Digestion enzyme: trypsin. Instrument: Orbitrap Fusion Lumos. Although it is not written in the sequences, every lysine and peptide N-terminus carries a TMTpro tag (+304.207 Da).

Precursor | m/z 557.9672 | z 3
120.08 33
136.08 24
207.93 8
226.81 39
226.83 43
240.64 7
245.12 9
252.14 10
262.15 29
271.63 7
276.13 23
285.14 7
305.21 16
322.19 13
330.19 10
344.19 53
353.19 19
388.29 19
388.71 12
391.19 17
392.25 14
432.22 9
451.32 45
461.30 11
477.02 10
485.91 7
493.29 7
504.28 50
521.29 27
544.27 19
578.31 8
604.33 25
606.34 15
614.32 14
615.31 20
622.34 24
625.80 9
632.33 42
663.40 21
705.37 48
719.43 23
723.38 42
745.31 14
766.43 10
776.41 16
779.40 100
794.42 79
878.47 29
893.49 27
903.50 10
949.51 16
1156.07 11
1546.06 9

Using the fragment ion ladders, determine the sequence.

Precursor neutral mass is 1670.880 Da (m/z 557.9672, charge state 3+).

y ions: C-terminus first, starting mass water plus a proton (19.018):
y2 262.15: +243.13 = tentatively R + S, order unknown
y3 391.19: +129.04 = E
y4 504.28: +113.09 = L/I
y5 632.33: +128.05 = Q
y6 779.40: +147.07 = F
y7 878.47: +99.07 = V
y8 949.51: +71.04 = A
Step from the last y ion to MH+: 722.38 = an unread stretch

b series, read from the N-terminus, starting from a proton (1.007):
b1 392.25: +391.24 = S with the terminal +304.21
b2 521.29: +129.04 = E
b3 622.34: +101.05 = T
b4 723.38: +101.04 = T
b5 794.42: +71.04 = A
b6 893.49: +99.07 = V

Partial sequence: SETTAVFQLE[gap 243.13]. L stands for leucine or isoleucine, which have the same mass.

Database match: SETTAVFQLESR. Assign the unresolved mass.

- SR: calculated 243.133, observed 243.13
Peptide mass: 1670.880 Da (calculated).

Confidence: secure
Matched peaks: Imm-F = 120.08, y2-NH3+ = 245.12, y2+ = 262.15, int(FQ) = 276.13, whole tag = 305.21, y3+ = 391.19, b1+ = 392.25, a2+ = 493.29, y4+ = 504.28, b2+ = 521.29, b3-H2O+ = 604.33, y5-H2O+ = 614.32, y5-NH3+ = 615.31, b3+ = 622.34, y5+ = 632.33, b4-H2O+ = 705.37, b4+ = 723.38, a5+ = 766.43, b5-H2O+ = 776.41, y6+ = 779.40, b5+ = 794.42, y7+ = 878.47, b6+ = 893.49, y8+ = 949.51